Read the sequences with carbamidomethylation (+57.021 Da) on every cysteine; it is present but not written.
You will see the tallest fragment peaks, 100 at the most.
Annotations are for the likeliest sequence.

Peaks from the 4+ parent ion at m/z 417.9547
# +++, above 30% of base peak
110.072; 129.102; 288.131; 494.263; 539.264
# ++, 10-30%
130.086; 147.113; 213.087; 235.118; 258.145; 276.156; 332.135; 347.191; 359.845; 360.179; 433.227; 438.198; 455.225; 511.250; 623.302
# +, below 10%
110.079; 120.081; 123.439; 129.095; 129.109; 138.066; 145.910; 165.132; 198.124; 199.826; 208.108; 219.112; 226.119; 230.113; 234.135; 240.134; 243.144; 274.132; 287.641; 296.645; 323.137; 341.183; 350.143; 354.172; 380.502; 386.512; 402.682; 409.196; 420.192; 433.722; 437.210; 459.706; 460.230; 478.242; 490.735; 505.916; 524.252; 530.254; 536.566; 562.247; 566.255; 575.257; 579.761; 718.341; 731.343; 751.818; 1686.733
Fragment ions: {"110.072": "immonium H", "539.264": "y9++", "288.131": "b5-NH3++", "129.102": "y1-H2O", "494.263": "y4", "235.118": "b2", "332.135": "b3-H2O", "511.250": "y13+++", "455.225": "internal PDKN", "347.191": "y3", "360.179": "y9+++ isotope", "623.302": "y5", "258.145": "y2-H2O", "359.845": "y9+++", "147.113": "y1", "213.087": "internal PD", "433.227": "y7++", "130.086": "y1-NH3", "276.156": "y2", "120.081": "immonium F", "478.242": "b4", "460.230": "b4-H2O", "530.254": "y9-H2O++", "575.257": "b5-NH3", "402.682": "b7++", "490.735": "y8++", "579.761": "b10-NH3++", "341.183": "internal PDK", "287.641": "b5-H2O++", "243.144": "internal KN", "350.143": "b3", "459.706": "b8++", "219.112": "internal FA", "296.645": "b5++"}
Matches:
1) HPDKNPDNKEFAEK [firm]
Modified residues: none
Elemental formula: C72H109N21O25
Mass error: -0.4 ppm
Cleavages seen: 13 of 13
From protein: DnaJ homolog subfamily B member 2 (DNAJB2, P25686)
Position in protein: 31-44
Organism: Homo sapiens
Precursor neutral mass: 1667.790 Da
Order not fixed by the main ion series: none

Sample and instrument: The sample comes from Homo sapiens. The spectra were recorded with HCD fragmentation.